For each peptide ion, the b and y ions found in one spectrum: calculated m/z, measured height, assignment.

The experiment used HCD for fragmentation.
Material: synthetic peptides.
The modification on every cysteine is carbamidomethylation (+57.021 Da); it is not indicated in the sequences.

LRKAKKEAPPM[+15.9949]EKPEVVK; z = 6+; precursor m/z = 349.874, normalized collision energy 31
147.113	58	y_1
173.128	1	y_3++
235.166	2	b_4++
242.510	2	b_6+++
246.181	30	y_2
270.192	5	b_2
285.524	1	b_7+++
286.176	4	y_5++
299.213	8	b_5++
309.203	28	b_8+++
341.554	100	b_9+++
345.250	7	y_3
350.224	9	y_6++
363.261	7	b_6++
373.905	30	b_10+++
398.287	3	b_3
422.917	4	b_11+++
427.782	9	b_7++
463.301	47	b_8++
465.931	2	b_12+++
469.325	3	b_4
474.292	3	y_4
511.827	24	b_9++
560.353	2	b_10++
571.345	19	y_5
597.419	7	b_5
633.871	5	b_11++
698.392	3	b_12++
828.483	1	y_7
925.594	1	b_8

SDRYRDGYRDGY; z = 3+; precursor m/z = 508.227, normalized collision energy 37
182.081	38	y_1
203.066	13	b_2
239.103	12	y_2
339.670	24	b_5++
354.130	2	y_3
359.167	22	b_3
365.661	2	y_6++
397.183	100	b_6++
425.694	8	b_7++
501.225	23	y_8++
507.225	18	b_8++
510.231	22	y_4
522.231	9	b_4
582.757	41	y_9++
585.276	7	b_9++
671.300	4	b_11++
673.294	14	y_5
730.315	79	y_6
845.342	24	y_7
1013.444	2	b_8

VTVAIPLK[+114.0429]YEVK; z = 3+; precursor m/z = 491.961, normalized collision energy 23
147.113	9	y_1
201.123	48	b_2
246.181	8	y_2
300.192	3	b_3
371.229	12	b_4
375.224	3	y_3
390.716	4	y_5++
484.313	10	b_5
495.785	100	y_7++
538.287	17	y_4
552.327	17	y_8++
581.366	4	b_6
587.845	13	y_9++
637.379	52	y_10++
687.903	29	y_11++
780.425	16	y_5
893.509	5	y_6
990.562	70	y_7
1103.646	3	y_8
1174.683	4	y_9

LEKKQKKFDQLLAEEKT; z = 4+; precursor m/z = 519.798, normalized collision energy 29
120.066	6	y_1
243.134	4	b_2
248.160	13	y_2
289.145	6	y_5++
345.687	7	y_6++
377.203	15	y_3
382.561	2	b_9+++
425.247	7	b_10+++
462.942	42	b_11+++
499.324	2	b_4
500.636	21	b_12+++
506.246	17	y_4
524.315	4	b_13+++
567.330	2	b_14+++
569.321	1	y_14+++
573.338	11	b_9++
577.283	80	y_5
612.019	2	y_15+++
627.382	2	b_5
637.367	42	b_10++
655.033	3	y_16+++
661.354	7	y_11++
690.367	27	y_6
693.909	100	b_11++
750.451	9	b_12++
785.969	4	b_13++
850.491	2	b_14++

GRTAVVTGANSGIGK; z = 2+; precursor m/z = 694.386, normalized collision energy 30
147.113	21	y_1
204.134	100	y_2
214.130	9	b_2
315.178	2	b_3
317.218	19	y_3
374.240	20	y_4
386.215	2	b_4
461.272	17	y_5
464.254	3	b_10++
485.283	17	b_5
507.770	6	b_11++
536.281	7	b_12++
575.315	11	y_6
584.352	29	b_6
592.823	2	b_13++
621.333	2	b_14++
685.399	86	b_7
703.373	18	y_8
742.421	8	b_8
804.421	23	y_9
813.458	23	b_9
903.489	17	y_10
927.501	21	b_10
1002.558	6	y_11
1014.533	16	b_11
1071.554	68	b_12
1073.595	2	y_12
1174.643	10	y_13
1184.638	64	b_13
1241.660	29	b_14

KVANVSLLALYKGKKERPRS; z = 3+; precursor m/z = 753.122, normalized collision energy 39
106.050	7	y_1
228.171	17	b_2
299.208	24	b_3
359.204	38	y_3
512.319	10	b_5
515.305	21	y_4
543.331	21	y_9++
624.862	24	y_10++
681.404	21	y_11++
716.923	34	y_12++
773.465	38	y_13++
830.007	34	y_14++
873.523	97	y_15++
923.057	41	y_16++
957.559	21	y_8
980.079	31	y_17++
1015.597	100	y_18++
1065.131	21	y_19++
1085.654	17	y_9
1248.717	21	y_10
1361.801	14	y_11
1432.838	10	y_12